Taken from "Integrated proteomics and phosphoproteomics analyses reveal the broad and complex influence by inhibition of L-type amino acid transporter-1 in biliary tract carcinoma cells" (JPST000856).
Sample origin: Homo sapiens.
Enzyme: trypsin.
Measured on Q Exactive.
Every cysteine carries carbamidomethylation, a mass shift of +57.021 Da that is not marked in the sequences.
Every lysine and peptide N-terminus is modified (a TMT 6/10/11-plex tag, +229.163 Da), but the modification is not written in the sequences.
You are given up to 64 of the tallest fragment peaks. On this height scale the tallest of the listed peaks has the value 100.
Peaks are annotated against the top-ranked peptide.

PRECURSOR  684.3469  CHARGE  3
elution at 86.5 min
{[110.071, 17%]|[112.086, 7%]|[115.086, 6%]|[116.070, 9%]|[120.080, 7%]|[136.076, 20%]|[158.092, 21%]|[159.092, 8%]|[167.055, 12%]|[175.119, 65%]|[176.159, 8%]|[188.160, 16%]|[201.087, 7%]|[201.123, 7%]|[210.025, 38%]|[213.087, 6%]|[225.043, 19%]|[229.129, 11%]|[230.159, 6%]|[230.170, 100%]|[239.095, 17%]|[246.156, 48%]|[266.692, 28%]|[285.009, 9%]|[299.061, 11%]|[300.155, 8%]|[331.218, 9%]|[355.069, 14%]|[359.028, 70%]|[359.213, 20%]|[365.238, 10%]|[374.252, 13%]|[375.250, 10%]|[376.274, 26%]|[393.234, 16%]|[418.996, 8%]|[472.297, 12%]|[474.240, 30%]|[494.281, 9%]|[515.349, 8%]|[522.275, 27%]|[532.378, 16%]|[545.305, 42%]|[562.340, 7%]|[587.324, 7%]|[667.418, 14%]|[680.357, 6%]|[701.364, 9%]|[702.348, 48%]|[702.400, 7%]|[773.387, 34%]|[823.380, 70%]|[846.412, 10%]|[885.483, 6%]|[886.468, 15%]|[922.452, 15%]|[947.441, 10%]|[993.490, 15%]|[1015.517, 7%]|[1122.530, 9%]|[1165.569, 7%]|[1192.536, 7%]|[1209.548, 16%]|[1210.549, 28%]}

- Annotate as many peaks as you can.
  y1 +R 175.119; y2 +K 532.378; y2 2+ 266.692; y7 1165.569; b1 +E 359.213; b2 +D 474.240; b3 +I 587.324; b4 +N[Deamidated] 702.348; b5 +A 773.387; b6 +I 886.468; b7 +E 1015.517; y1-NH3 158.092; y2-NH3 515.349; a1 331.218; internal IN[Deamidated]A 300.155; immonium R-NH3 112.086; tag ion 230.170

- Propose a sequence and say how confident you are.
  EDIN[Deamidated]AIEMEEDKR
Match confidence: probable
Competing matches: -